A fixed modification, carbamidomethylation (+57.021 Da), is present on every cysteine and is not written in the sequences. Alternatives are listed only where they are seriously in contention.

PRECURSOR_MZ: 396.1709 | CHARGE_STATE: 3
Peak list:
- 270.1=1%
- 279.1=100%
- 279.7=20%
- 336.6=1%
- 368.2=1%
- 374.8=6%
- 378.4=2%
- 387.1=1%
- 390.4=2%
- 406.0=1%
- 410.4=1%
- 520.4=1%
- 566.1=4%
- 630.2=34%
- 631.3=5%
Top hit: M[Oxidation]GYM[Oxidation]DPRER (prob. 0.99)
Modified residues: oxidation on M1 and oxidation on M4 | Formula: C47H75N15O17S2 | Precursor error: +0.2 ppm | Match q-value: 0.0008 | Protein: Splicing factor, proline- and glutamine-rich (SFPQ, P23246) | Location: 600-608 | Neutral mass: 1185.491 Da
Ions assigned:
y4^2: 279.1
b5: 630.2
b5 M+1: 631.3

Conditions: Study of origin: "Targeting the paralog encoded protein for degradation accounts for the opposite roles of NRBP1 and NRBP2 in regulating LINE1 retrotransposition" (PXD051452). The biological source of the sample is Homo sapiens. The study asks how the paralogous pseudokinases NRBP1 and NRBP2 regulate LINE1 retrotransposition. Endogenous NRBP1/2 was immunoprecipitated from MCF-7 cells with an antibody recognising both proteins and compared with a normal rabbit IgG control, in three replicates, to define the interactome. Experimental condition: strain: MCF-7; material: cells; extract: immunoprecipitate, in-gel trypsin digest. Enzymatic digestion was performed using trypsin. The fragment scans are low resolution (about ±0.5 m/z).